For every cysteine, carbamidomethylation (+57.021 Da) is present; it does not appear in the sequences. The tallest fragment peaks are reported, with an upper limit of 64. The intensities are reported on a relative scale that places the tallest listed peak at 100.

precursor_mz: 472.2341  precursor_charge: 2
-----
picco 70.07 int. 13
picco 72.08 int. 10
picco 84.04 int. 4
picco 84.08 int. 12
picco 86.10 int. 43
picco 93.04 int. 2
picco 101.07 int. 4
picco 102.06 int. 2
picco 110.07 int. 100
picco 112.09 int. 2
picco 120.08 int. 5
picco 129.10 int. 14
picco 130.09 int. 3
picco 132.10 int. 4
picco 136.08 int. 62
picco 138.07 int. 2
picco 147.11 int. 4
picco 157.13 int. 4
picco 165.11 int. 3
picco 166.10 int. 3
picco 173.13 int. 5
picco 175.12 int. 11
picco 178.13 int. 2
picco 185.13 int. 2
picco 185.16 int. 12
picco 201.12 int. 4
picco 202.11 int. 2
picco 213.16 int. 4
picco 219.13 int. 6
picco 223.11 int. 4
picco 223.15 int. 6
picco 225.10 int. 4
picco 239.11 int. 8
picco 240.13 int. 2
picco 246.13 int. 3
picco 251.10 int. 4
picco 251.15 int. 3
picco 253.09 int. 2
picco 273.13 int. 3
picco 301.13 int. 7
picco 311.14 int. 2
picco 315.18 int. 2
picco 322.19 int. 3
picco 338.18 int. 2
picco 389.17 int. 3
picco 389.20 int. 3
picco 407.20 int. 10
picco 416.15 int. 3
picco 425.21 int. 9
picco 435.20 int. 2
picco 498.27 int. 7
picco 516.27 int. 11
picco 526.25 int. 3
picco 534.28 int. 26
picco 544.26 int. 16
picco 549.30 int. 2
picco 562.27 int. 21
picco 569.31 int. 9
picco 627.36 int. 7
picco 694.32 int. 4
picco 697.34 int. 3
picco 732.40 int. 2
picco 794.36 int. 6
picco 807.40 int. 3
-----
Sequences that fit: {"HTVSHYSI": 0.99}
Mods: none
Elemental formula: C42H62N12O13
Mass error: -2.4 ppm
Cleavages seen: 6 of 7
Source protein: Major egg antigen (A0A5K4F2D7)
Position in protein: 357-364
Protein's organism: Schistosoma mansoni
Measured neutral mass: 942.454 Da
Assigned peaks:
-----
picco 70.07 int. 13 = n/a
picco 72.08 int. 10 = imm V
picco 84.04 int. 4 = n/a
picco 84.08 int. 12 = n/a
picco 86.10 int. 43 = imm L/I
picco 93.04 int. 2 = n/a
picco 101.07 int. 4 = n/a
picco 102.06 int. 2 = n/a
picco 110.07 int. 100 = imm H
picco 112.09 int. 2 = n/a
picco 120.08 int. 5 = n/a
picco 129.10 int. 14 = n/a
picco 130.09 int. 3 = n/a
picco 132.10 int. 4 = y1+
picco 136.08 int. 62 = imm Y
picco 138.07 int. 2 = n/a
picco 147.11 int. 4 = n/a
picco 157.13 int. 4 = n/a
picco 165.11 int. 3 = n/a
picco 166.10 int. 3 = n/a
picco 173.13 int. 5 = n/a
picco 175.12 int. 11 = n/a
picco 178.13 int. 2 = n/a
picco 185.13 int. 2 = n/a
picco 185.16 int. 12 = n/a
picco 201.12 int. 4 = y2-H2O+
picco 202.11 int. 2 = n/a
picco 213.16 int. 4 = n/a
picco 219.13 int. 6 = y2+
picco 223.11 int. 4 = internal YS-CO
picco 223.15 int. 6 = n/a
picco 225.10 int. 4 = internal SH
picco 239.11 int. 8 = b2+
picco 240.13 int. 2 = n/a
picco 246.13 int. 3 = n/a
picco 251.10 int. 4 = internal YS
picco 251.15 int. 3 = n/a
picco 253.09 int. 2 = n/a
picco 273.13 int. 3 = internal HY-CO
picco 301.13 int. 7 = internal HY
picco 311.14 int. 2 = n/a
picco 315.18 int. 2 = n/a
picco 322.19 int. 3 = n/a
picco 338.18 int. 2 = b3+
picco 389.17 int. 3 = n/a
picco 389.20 int. 3 = n/a
picco 407.20 int. 10 = b4-H2O+
picco 416.15 int. 3 = n/a
picco 425.21 int. 9 = b4+
picco 435.20 int. 2 = n/a
picco 498.27 int. 7 = n/a
picco 516.27 int. 11 = n/a
picco 526.25 int. 3 = n/a
picco 534.28 int. 26 = a5+
picco 544.26 int. 16 = b5-H2O+
picco 549.30 int. 2 = n/a
picco 562.27 int. 21 = b5+
picco 569.31 int. 9 = n/a
picco 627.36 int. 7 = n/a
picco 694.32 int. 4 = n/a
picco 697.34 int. 3 = n/a
picco 732.40 int. 2 = n/a
picco 794.36 int. 6 = b7-H2O+
picco 807.40 int. 3 = n/a
-----

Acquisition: The sample under study is from Schistosoma mansoni. The sample: material: male head; time: adult, 45 days after mouse infection; sex: male. The proteins were cleaved with trypsin.